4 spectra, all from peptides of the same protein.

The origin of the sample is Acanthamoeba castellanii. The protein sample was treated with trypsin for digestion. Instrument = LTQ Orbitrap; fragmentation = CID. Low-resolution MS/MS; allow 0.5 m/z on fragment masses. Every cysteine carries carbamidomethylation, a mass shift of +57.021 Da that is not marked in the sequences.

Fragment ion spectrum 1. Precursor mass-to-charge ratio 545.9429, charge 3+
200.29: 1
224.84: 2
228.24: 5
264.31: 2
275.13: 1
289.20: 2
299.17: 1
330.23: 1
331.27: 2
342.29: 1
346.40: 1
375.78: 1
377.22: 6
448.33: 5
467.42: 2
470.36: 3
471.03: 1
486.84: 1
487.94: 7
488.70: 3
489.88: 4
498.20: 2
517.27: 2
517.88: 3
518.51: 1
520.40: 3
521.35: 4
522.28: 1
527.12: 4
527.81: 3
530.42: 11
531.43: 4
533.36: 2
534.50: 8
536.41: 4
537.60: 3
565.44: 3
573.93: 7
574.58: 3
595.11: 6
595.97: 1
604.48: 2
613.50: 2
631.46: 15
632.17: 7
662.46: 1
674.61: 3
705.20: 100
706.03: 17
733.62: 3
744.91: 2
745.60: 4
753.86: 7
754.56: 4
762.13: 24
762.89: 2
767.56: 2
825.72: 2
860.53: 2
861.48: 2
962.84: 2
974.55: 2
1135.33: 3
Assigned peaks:
y3 377.22
y4 448.33
y10++ 573.93
y11++ 631.46
y12++ 705.20
y13++ 762.13
b2 228.24
b8 974.55
b8++ 487.94
b10++ 595.11
First choice: LNFDLAHYITASDR
Reliability: very high, 99%

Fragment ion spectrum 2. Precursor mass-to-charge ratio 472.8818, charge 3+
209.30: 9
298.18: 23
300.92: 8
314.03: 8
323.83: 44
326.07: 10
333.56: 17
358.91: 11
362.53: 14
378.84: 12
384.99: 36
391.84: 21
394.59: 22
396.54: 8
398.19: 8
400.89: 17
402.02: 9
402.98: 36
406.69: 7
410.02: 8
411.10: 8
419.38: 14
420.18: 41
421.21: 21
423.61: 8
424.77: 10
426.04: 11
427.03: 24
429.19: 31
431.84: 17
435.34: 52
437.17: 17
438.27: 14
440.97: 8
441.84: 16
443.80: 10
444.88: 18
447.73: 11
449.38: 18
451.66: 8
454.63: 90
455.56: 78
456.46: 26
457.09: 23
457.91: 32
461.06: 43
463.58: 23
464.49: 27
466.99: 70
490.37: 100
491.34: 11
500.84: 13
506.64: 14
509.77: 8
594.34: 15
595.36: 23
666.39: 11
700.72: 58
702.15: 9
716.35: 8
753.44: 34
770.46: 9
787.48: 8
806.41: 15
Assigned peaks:
y3 435.34
y4 595.36
y5 666.39
y6 753.44
y7++ 441.84
y8++ 490.37
y10++ 594.34
y10+++ 396.54
b6-H2O++ 323.83
b8-H2O++ 402.98
prec-H2O+++ 466.99
First choice: QTAHPESACPYR
Reliability: very high, 99%

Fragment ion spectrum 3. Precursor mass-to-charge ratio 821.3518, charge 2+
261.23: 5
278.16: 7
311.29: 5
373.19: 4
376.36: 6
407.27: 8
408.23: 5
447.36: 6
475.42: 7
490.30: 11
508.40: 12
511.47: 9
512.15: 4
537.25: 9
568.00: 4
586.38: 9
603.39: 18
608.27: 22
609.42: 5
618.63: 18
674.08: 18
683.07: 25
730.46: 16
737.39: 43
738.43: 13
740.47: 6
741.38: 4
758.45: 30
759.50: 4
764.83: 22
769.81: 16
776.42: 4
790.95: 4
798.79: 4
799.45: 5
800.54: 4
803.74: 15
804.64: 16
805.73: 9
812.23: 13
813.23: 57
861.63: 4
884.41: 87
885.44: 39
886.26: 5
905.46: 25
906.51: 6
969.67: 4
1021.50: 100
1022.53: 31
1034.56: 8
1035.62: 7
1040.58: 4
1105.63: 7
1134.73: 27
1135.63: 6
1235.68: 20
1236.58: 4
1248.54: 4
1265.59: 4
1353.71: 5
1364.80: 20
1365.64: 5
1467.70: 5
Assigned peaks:
y4 537.25
y5 608.27
y6 737.39
y7 884.41
y8 1021.50
y8++ 511.47
y9 1134.73
y9++ 568.00
y10 1235.68
y10++ 618.63
y11 1364.80
y11++ 683.07
y12++ 764.83
b2 278.16
b3 407.27
b4 508.40
b6 758.45
b7 905.46
b8 1034.56
b9 1105.63
b10 1265.59
b12 1467.70
y11-H2O++ 674.08
b2-NH3 261.23
b4-H2O 490.30
b5-H2O 603.39
b6-H2O 740.47
b10-NH3 1248.54
a6 730.46
prec-H2O++ 812.23
y5 isotope 609.42
y6 isotope 738.43
b6 isotope 759.50
y7 isotope 885.44
b7 isotope 906.51
y8 isotope 1022.53
y9 isotope 1135.63
y10 isotope 1236.58
y11 isotope 1365.64
First choice: NYETLHFEACSDR
Reliability: very high, 99%

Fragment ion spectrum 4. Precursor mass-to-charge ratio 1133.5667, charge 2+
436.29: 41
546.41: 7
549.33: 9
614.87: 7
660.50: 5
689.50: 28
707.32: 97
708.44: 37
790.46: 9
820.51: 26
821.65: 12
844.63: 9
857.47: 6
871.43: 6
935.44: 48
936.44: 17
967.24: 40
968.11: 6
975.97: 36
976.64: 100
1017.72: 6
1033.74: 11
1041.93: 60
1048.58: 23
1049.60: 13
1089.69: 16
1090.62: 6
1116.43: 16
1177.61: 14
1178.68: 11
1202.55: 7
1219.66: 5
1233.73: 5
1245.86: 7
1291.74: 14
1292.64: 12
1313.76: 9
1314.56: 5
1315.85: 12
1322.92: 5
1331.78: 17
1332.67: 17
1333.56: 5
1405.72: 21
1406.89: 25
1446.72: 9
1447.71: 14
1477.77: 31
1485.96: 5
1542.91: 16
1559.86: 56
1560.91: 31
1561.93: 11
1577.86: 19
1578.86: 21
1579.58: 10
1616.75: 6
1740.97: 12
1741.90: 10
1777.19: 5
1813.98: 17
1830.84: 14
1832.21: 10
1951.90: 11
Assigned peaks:
y3 436.29
y4 549.33
y6 707.32
y7 820.51
y8 935.44
y9 1048.58
y10 1177.61
y11 1291.74
y12 1405.72
y14 1577.86
y15 1740.97
y17++ 975.97
y18++ 1041.93
b6 689.50
b7 790.46
b10 1089.69
b12 1331.78
b13 1446.72
b14 1559.86
b15 1616.75
y17-H2O++ 967.24
b12-H2O 1313.76
b14-NH3 1542.91
b17-NH3 1813.98
y6 isotope 708.44
y7 isotope 821.65
y8 isotope 936.44
y9 isotope 1049.60
b10 isotope 1090.62
y10 isotope 1178.68
y11 isotope 1292.64
b12-H2O isotope 1314.56
b12 isotope 1332.67
b14 isotope 1560.91
y14 isotope 1578.86
y15 isotope 1741.90
First choice: AIMPIYTANNEIDIGTLCTR
Reliability: very high, 99%

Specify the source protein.
Zinc finger protein (ACA1_066080, L8GXW3).

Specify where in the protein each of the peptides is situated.
LNFDLAHYITASDR (44-57), NYETLHFEACSDR (150-162), AIMPIYTANNEIDIGTLCTR (173-192), QTAHPESACPYR (221-232).

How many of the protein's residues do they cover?
12% of the sequence (59 out of 485 residues).